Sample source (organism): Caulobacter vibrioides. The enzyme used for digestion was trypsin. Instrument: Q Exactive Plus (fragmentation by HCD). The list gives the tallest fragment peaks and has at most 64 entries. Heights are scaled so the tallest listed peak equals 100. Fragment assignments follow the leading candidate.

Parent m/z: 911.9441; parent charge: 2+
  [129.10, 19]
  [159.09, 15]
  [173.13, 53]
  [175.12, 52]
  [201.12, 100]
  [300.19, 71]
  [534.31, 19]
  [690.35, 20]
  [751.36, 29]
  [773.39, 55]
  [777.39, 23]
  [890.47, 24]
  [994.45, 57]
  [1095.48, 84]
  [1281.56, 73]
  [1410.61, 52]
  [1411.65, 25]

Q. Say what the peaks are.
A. {"y1 +R": 175.12, "y4 +PYV": 534.31, "y6 +GC[Carbamidomethyl]": 751.36, "y8 +NE": 994.45, "y9 +T": 1095.48, "y10 +W": 1281.56, "y11 +E": 1410.61, "b2 +TV": 201.12, "b3 +V": 300.19, "a2": 173.13, "Imm-W": 159.09}

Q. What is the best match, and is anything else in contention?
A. TVVLEWTNEGC[Carbamidomethyl]PYVR, probability 99%

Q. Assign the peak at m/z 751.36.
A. The annotation at m/z 751.36 is y6, which stands for the last 6 residues (GCPYVR), charge 1+.

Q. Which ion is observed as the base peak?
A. At m/z 201.12 the ion is b2, which denotes the first 2 residues (TV), charge 1+.

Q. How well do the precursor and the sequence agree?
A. The theoretical m/z is 911.9433, which gives an error of +0.9 ppm.

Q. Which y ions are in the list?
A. y1, y4, y6, y8, y9, y10 and y11.